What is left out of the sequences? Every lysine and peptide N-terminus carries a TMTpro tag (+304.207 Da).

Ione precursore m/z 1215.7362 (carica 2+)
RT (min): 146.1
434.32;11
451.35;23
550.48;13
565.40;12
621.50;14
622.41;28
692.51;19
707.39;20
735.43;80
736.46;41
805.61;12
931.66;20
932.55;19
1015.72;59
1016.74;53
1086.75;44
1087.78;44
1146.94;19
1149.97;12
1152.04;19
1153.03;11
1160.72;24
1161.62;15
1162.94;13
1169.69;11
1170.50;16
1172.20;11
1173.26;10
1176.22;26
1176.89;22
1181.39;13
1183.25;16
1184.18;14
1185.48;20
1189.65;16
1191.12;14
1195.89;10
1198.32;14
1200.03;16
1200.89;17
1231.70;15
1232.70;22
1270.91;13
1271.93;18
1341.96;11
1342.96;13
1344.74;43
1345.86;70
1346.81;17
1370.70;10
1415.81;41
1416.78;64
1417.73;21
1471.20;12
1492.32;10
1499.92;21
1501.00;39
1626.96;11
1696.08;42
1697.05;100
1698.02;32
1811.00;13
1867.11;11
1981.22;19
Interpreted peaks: 451.35 y1, 550.48 y2, 621.50 y3, 692.51 y4, 805.61 y5, 1015.72 y7, 1086.75 y8, 1270.91 y10, 1341.96 y11, 1499.92 y13, 1696.08 y15, 434.32 b1, 565.40 b2, 622.41 b3, 735.43 b4, 931.66 b6, 1160.72 b9, 1231.70 b10, 1344.74 b11, 1415.81 b12, 707.39 a4, 736.46 b4 M+1, 1161.62 b9 M+1
Peptide matches: {"EMGLPVGTAAIAPIIAAVK": 0.99}
Elemental formula: C99[13C]14H194N22[15N]4O29S; Protein's organism: Homo sapiens; Precursor neutral mass: 2429.458 Da; Order not shown by the fragments: P5-V6, G7-T8, P13-I14

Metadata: Sample origin: Homo sapiens. HEK293T cells were subjected to Torin1 treatment or withdrawal of single amino acids, and newly synthesized proteins were labelled with azidohomoalanine, enriched on streptavidin and quantified by TMTpro 16plex. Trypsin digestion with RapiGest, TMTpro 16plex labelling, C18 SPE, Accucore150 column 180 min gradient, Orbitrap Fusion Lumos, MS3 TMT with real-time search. Sample details: strain: HEK293T; material: cultured cells; extract: AHA-labelled newly synthesized proteins, streptavidin enrichment. The peptides result from digestion with trypsin. Instrument = Orbitrap Fusion Lumos; fragmentation = CID. Fragments were measured at unit resolution, so match them within 0.5 m/z.